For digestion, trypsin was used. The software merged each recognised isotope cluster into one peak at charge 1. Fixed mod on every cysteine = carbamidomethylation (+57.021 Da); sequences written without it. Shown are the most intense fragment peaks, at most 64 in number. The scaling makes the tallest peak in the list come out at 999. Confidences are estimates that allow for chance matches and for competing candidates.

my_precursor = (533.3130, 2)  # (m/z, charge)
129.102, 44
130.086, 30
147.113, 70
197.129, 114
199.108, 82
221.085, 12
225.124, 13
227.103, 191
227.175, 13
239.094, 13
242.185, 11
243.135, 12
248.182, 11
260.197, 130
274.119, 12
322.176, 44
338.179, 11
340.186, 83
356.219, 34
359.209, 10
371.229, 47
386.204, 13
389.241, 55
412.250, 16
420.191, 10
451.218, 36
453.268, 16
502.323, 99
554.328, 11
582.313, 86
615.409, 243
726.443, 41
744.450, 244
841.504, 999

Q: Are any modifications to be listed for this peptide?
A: Yes, the peptide is modified: cyclisation to pyroglutamate on the N-terminus.

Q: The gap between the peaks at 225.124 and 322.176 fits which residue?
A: Between the peaks lies a gap of 97.052, matching proline (P), for which the residue mass is 97.053.

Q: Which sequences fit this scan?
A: (pyro)-QLPELLELK
How sure: secure, 99%

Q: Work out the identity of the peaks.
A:
147.11 → y1 +K
260.20 → y2 +L
389.24 → y3 +E
502.32 → y4 +L
615.41 → y5 +L
744.45 → y6 +E
841.50 → y7 +P
225.12 → b2 +(pyro)-QL
322.18 → b3 +P
451.22 → b4 +E
129.10 → y1-H2O
130.09 → y1-NH3
242.19 → y2-H2O
371.23 → y3-H2O
726.44 → y6-H2O
412.25 → y7-H2O(2+)
197.13 → a2
199.11 → PE-CO internal
227.10 → PE internal
227.18 → LL internal
243.14 → EL internal
340.19 → LPE internal
356.22 → ELL internal
453.27 → LPEL internal
582.31 → PELLE internal

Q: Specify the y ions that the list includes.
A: y1, y2, y3, y4, y5, y6 and y7.

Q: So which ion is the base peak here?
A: m/z 841.504 = y7; the last 7 residues (PELLELK), charge 1+.

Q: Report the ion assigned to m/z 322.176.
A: Assignment for m/z 322.176: b3, i.e. the first 3 residues (QLP), charge 1+.

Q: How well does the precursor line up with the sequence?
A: The mass error is -0.3 ppm, as the calculated m/z is 533.3132.